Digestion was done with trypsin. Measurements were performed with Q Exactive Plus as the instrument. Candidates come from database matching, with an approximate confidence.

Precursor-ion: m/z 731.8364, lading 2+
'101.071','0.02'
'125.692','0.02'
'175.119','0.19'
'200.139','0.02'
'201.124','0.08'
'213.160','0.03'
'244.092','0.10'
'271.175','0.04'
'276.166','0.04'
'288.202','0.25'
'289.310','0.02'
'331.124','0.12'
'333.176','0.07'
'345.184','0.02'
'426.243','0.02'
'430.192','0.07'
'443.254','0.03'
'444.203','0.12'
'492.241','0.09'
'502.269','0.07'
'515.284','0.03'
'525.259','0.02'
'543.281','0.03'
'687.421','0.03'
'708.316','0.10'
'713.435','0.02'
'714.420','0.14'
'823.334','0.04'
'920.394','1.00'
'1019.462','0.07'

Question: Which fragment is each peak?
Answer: y8 = 920.394, y1 = 175.119, b4 = 444.203, internal-SDQ = 331.124, y6 = 708.316, internal-DQ = 244.092, y4 = 492.241, b2 = 201.124, internal-SDQV = 430.192, y9 = 1019.462, y7 = 823.334, y2 = 276.166, a5 = 515.284, b5 = 543.281, b5-H2O = 525.259, Imm-Q = 101.071

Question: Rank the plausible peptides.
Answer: LSDQVPDTDSETR 99%